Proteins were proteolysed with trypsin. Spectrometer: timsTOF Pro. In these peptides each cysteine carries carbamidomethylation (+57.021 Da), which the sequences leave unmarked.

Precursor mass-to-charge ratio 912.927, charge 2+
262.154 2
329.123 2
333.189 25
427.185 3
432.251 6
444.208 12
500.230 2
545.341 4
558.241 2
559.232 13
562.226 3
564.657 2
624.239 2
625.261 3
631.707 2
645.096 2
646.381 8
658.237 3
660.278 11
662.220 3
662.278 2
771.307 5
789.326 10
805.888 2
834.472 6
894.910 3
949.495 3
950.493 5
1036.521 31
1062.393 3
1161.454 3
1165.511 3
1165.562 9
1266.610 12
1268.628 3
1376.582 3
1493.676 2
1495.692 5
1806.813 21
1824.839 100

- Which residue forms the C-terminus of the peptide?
  R = arginine.

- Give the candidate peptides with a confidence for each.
  TDLNDTESDSTTLVASR
How sure: 0.99

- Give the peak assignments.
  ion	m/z
y2	262.154
y3	333.189
b4-NH3	427.185
y4	432.251
b4	444.208
y5	545.341
b5	559.232
y6	646.381
b6	660.278
b7-H2O	771.307
b7	789.326
y8	834.472
y9	949.495
y10	1036.521
b11-H2O	1161.454
y11	1165.562
y12	1266.610
b13-NH3	1376.582
y14	1495.692
parent	1824.839

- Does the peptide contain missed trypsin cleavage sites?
  No missed sites.

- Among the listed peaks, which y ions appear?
  y2, y3, y4, y5, y6, y8, y9, y10, y11, y12 and y14.

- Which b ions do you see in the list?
  b4, b5, b6 and b7.

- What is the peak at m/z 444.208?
  That's b4 at m/z 444.208, in other words the first 4 residues (TDLN), charge 1+.